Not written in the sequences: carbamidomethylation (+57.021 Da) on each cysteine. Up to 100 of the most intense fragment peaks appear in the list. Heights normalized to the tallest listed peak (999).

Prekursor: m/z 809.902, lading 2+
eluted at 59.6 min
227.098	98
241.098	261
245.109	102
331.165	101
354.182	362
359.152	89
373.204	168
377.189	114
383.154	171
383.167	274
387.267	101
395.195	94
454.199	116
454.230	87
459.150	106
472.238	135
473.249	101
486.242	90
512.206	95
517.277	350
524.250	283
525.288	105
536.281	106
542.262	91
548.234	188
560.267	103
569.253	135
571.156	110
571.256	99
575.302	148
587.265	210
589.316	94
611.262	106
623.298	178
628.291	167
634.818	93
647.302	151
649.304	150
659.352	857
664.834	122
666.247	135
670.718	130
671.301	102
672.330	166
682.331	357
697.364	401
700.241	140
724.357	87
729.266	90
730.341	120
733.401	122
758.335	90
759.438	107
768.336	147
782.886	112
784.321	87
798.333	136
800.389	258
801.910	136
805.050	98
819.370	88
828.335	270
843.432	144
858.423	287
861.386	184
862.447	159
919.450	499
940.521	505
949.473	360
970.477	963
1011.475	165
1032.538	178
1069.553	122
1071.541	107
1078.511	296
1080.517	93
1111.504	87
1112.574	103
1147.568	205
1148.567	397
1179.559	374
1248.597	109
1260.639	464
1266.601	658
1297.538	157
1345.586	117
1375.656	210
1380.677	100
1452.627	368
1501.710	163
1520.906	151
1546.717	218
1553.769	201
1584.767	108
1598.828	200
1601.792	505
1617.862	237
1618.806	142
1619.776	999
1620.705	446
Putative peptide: AGETLDICVTVSPEK (0.90)
PTMs: only the fixed ones | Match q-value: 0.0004 | From protein: Uncharacterized protein LOC113054732 (LOC113054732, A0A6P6KVF3)
Marked peaks: y8 919.450 | y11 1260.639 | b7-H2O 682.331 | b6 587.265 | y10 1147.568 | y9 1032.538 | y3 373.204 | b5 472.238 | b6-H2O 569.253 | y7 759.438 | b4 359.152 | b5-H2O 454.230

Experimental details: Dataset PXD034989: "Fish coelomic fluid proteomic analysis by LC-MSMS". The peptides result from digestion with trypsin. Instrument | timsTOF Pro.